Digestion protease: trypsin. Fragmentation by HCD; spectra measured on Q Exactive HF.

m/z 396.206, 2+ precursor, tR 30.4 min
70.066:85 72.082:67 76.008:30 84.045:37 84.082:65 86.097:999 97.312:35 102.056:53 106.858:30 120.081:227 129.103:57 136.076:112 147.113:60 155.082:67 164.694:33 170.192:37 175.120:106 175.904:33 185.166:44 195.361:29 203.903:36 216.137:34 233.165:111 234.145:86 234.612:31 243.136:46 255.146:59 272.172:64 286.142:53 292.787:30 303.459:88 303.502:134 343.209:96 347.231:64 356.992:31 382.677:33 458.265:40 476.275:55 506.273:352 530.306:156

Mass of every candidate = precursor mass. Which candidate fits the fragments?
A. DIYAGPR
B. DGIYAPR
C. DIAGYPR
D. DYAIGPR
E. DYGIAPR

Answer: B
b and y ion matches: 2 for A, 5 for B, 2 for C, 2 for D and 3 for E.

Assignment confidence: 0.90
Fragment ions:
P immonium: 70.07
L/I immonium: 86.10
Y immonium: 136.08
y1+: 175.12
y2-NH3+: 255.15
y2+: 272.17
b3+: 286.14
y3+: 343.21
y4+: 506.27